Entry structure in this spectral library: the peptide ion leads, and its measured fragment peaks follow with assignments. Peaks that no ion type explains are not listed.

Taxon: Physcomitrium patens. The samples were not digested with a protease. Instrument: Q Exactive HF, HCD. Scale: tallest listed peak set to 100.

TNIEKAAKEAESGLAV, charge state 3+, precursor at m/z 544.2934
189.123 78 y2
216.098 100 b2
329.183 27 b3
458.226 25 b4
656.334 26 b13-18^2+
657.356 25 b6
665.338 42 b13^2+
712.874 11 b14-18^2+
713.374 12 b14-18^2+ isotope
721.880 26 b14^2+
728.395 35 b7
748.393 11 b15-18^2+
757.395 12 b15^2+
985.530 21 b9
1056.571 22 b10
1185.613 19 b11
ID confidence: near certain

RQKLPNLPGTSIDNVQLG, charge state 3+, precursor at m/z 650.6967
189.123 18 y2
201.124 4 internal SI
228.134 5 internal NL
230.077 6 internal DN
256.129 5 internal PGT
299.172 9 y3-18
300.156 5 y3-17
317.182 4 y3
325.187 6 internal LPN
425.768 5 b7^2+
526.347 6 b4
553.329 5 b10^2+
587.839 11 b11-18^2+
596.845 18 b11^2+
644.380 5 b12-18^2+
653.387 15 b12^2+
710.900 35 b13^2+
758.918 5 b14-18^2+
759.409 7 b14-17^2+
767.922 100 b14^2+
808.452 5 b15-18^2+
808.945 6 b15-17^2+
817.456 42 b15^2+
824.943 4 y16-17^2+
850.528 16 b7
872.479 6 b16-18^2+
881.485 42 b16^2+
ID confidence: near certain

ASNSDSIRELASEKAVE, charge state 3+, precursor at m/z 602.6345
148.061 24 y1
159.076 44 b2
596.962 15 prec-17^3+
622.848 16 y11^2+
662.337 36 y6
666.363 41 y12^2+
723.877 53 y13^2+
733.374 44 y7
767.393 79 y14^2+
815.408 16 y15-18^2+
815.904 35 y15-17^2+
824.415 100 y15^2+
858.925 18 y16-18^2+
859.421 25 y16-17^2+
867.931 60 y16^2+
ID confidence: near certain

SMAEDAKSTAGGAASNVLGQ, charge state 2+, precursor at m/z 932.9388
187.071 16 y2-17
191.085 13 a2
202.082 7 internal SN
204.098 52 y2
214.119 7 internal NV
219.080 19 b2
290.117 13 b3
301.151 15 internal SNV
316.115 6 internal AED
317.182 54 y3
372.188 9 internal ASNV
414.236 9 internal SNVL
416.251 9 y4
419.160 11 b4
516.177 7 b5-18
534.188 9 b5
587.214 10 b6-18
589.263 15 b13^2+
605.225 14 b6
615.775 6 b14-18^2+
624.781 24 b14^2+
659.292 17 b15-18^2+
668.298 11 b15^2+
670.354 7 y7-18
688.363 7 y7
716.314 20 b16-18^2+
725.319 20 b16^2+
733.320 10 b7
765.848 12 b17-18^2+
774.853 100 b17^2+
820.352 12 b8
873.444 10 y10
903.391 7 b9-18
921.400 10 b9
944.482 12 y11
974.426 11 b10-18
992.436 27 b10
1049.459 10 b11
1106.478 9 b12
1159.505 6 b13-18
1177.516 23 b13
1248.554 27 b14
1260.649 8 y14
1331.681 7 y15
1335.586 13 b15
1446.722 6 y16
1449.630 21 b16
1531.683 8 b17-17
1548.697 32 b17
1661.779 10 b18
ID confidence: near certain

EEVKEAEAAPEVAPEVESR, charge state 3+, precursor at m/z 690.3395
169.097 4 internal AP
199.108 9 internal PE-28
227.103 31 internal PE
231.098 4 a2
262.151 4 y2
326.172 16 internal PEV
358.683 21 y6^2+
397.209 14 internal APEV
468.245 4 b4-18
490.263 7 y4
556.784 30 y10^2+
592.280 6 b11^2+
619.306 5 y5
668.328 4 b6-18
686.336 4 b6
716.359 100 y6
787.395 35 y7
797.368 4 b7-18
815.382 3 b7
856.431 3 y16^2+
868.404 7 b8-18
886.461 26 y8
939.442 15 b9-18
957.455 44 b9
1015.505 12 y9
1112.559 25 y10
1165.542 4 b11-18
1183.548 14 b11
ID confidence: near certain